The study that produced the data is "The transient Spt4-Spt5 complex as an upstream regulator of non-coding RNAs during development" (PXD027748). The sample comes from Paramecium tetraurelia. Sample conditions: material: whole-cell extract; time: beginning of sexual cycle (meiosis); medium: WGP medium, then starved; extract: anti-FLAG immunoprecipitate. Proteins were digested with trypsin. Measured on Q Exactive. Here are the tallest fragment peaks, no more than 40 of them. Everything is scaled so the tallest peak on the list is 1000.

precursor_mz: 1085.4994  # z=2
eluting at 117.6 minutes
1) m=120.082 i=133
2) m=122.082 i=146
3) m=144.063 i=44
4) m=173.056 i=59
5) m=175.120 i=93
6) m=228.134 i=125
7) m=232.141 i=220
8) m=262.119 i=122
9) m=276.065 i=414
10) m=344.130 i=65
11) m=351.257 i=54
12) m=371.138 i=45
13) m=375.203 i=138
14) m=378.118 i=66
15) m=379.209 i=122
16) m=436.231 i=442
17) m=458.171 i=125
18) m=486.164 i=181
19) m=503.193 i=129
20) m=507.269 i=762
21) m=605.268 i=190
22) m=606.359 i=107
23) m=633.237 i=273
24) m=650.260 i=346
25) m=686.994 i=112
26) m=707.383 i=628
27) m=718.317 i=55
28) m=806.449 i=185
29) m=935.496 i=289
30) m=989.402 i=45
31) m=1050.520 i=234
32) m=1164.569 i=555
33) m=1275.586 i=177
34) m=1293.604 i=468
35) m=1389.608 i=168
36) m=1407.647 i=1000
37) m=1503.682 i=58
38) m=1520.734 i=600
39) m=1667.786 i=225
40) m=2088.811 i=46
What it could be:
* DGCLNFLNENDEVTVAGFGR (confidence 99%)
Modified residues: none | Elemental formula: C92H140N26O33S | Calculated mass: 2168.9797 Da | Bonds covered: 16 of 19 | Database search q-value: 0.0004 | Neutral mass: 2168.984 Da
What each peak is:
m/z 120.082: imm(F)
m/z 173.056: b2
m/z 175.120: y1
m/z 228.134: int LN
m/z 232.141: y2
m/z 262.119: int NF
m/z 276.065: b3
m/z 371.138: b4-18
m/z 375.203: int LNF
m/z 379.209: y3
m/z 436.231: y4
m/z 486.164: b5-17
m/z 503.193: b5
m/z 507.269: y5
m/z 633.237: b6-17
m/z 650.260: b6
m/z 707.383: y7
m/z 806.449: y8
m/z 935.496: y9
m/z 989.402: b9-17
m/z 1050.520: y10
m/z 1164.569: y11
m/z 1275.586: y12-18
m/z 1293.604: y12
m/z 1407.647: y13
m/z 1520.734: y14